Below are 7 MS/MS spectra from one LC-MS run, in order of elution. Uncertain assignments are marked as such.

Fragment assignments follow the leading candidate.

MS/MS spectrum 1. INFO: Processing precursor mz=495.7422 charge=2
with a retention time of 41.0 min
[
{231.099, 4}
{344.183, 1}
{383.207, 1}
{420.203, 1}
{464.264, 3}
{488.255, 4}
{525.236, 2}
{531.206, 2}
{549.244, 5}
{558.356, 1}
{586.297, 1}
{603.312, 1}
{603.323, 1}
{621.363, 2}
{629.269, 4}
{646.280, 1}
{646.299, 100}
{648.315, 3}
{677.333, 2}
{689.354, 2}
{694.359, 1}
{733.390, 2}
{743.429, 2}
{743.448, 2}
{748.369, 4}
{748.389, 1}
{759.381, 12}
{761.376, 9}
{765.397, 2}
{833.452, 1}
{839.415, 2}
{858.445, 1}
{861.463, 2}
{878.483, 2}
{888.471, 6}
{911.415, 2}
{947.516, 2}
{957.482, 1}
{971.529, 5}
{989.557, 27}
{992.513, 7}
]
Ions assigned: b2 231.099, b3 344.183, y3 420.203, y4 549.244, y5-NH3 629.269, y5 646.299, y6 759.381
Proposed peptide: TEIPEMNR as its M+1 isotope (prob. 0.95)

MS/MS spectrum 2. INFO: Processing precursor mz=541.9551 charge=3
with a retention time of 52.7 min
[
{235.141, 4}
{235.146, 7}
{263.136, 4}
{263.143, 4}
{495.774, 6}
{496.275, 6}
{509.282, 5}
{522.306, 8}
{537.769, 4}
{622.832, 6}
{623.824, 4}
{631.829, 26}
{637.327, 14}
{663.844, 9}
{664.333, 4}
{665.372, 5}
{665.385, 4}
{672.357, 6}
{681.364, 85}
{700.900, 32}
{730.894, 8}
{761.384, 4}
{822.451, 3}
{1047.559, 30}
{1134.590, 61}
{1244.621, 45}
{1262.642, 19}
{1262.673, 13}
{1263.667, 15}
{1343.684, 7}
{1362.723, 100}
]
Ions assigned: a2 235.146, b2 263.136, y8++ 495.774, y8++ isotope 496.275, y4 522.306, y11-H2O++ 622.832, y11++ 631.829, y5 637.327, y12-H2O++ 672.357, y12++ 681.364, y13++ 730.894, y6 822.451, y9 1047.559, y10 1134.590, y11-H2O 1244.621, y11 1262.642, y12-H2O 1343.684
Proposed peptide: YVVQSGPAK[Carbamidomethyl]DLSFR (prob. 0.75)

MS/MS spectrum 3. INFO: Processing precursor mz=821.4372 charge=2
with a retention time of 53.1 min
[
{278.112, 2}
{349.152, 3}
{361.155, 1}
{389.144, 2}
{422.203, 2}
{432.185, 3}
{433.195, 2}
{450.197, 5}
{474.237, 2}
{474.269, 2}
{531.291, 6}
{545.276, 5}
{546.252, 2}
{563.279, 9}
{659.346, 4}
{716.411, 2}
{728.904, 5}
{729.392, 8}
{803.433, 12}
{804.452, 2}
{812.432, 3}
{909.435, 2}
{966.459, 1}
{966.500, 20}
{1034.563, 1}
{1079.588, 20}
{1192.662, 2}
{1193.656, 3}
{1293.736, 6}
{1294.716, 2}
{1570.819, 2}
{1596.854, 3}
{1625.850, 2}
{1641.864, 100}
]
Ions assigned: internal NY 278.112, b3 349.152, a4 422.203, b4-H2O 432.185, b4 450.197, y4 474.269, y5 531.291, b5-H2O 545.276, b5-NH3 546.252, b5 563.279, b6-NH3 659.346, y6 716.411, y12++ 728.904, y7 803.433, prec-H2O++ 812.432, b8-NH3 909.435, y8 966.500, y9 1079.588, y10 1192.662, y10 isotope 1193.656, y11 1293.736, y13 1570.819, prec 1641.864
Proposed peptide: ANYTLIYSK[Carbamidomethyl]GDAIR (prob. 0.75)

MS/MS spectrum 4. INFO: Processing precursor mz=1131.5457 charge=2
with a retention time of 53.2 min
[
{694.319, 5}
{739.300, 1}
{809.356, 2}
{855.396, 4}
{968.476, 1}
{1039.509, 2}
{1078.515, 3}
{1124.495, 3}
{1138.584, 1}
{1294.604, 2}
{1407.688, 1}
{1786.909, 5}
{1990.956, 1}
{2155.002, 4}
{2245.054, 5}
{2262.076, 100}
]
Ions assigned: y6 694.319, b8-NH3 739.300, b9 855.396, b10 968.476, b11 1039.509, y10 1124.495, b12 1138.584, y12 1294.604, y13 1407.688, y19 1990.956, prec 2262.076
Proposed peptide: GVDANNNAVIAVNTTNPDGSYR (prob. 0.90)

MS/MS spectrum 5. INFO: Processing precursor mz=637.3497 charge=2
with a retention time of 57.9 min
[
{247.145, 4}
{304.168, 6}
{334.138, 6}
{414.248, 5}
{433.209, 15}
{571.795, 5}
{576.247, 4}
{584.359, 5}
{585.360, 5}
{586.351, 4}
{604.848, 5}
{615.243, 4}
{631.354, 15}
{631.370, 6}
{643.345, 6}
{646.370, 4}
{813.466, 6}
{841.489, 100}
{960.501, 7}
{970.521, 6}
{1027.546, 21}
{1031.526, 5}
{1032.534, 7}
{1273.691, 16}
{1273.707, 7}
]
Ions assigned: b2 247.145, b3 304.168, internal FGE 334.138, b4 433.209, y6 631.354, b6 643.345, y8 841.489, y9 970.521, y10 1027.546, prec 1273.691
Proposed peptide: VFGEPIGAQSLR (prob. 0.85)

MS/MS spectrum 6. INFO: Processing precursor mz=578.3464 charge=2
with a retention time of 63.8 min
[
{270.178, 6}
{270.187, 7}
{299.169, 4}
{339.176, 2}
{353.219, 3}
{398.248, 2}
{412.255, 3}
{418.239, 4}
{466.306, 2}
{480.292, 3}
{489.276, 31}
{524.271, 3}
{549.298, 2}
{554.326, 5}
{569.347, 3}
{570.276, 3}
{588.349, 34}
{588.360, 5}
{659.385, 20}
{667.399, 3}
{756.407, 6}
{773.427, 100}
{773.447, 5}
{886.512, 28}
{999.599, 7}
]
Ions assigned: b3 270.178, internal INA 299.169, internal LINA 412.255, y4 418.239, y5 489.276, prec-H2O++ 569.347, y6 588.349, y7 659.385, y8-NH3 756.407, y8 773.427, y9 886.512, y10 999.599
Proposed peptide: GVLINAVASVGR (prob. 0.99)

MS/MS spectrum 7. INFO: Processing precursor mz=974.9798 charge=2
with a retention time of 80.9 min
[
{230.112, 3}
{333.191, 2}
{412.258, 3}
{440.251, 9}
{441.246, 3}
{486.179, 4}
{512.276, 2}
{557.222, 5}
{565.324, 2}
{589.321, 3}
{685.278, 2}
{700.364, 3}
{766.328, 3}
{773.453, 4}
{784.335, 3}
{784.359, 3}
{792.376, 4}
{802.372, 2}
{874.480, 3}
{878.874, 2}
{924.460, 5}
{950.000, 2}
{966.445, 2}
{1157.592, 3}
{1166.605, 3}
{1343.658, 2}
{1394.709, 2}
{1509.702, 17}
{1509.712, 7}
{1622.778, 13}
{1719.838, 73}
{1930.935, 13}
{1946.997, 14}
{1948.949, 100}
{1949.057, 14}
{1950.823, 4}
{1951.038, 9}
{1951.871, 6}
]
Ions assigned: b2 230.112, y2 333.191, a4 412.258, b4 440.251, y6 792.376, y16++ 924.460, prec-NH3++ 966.445, b11 1157.592, b12 1343.658, y13 1509.702, y14 1622.778, y15 1719.838, prec 1948.949
Proposed peptide: TQPLPTGVEAYWTGDWK (prob. 0.90)

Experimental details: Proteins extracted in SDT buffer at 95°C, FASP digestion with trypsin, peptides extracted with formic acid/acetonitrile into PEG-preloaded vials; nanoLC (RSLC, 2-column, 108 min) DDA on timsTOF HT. The protease used was trypsin. Spectra from timsTOF HT.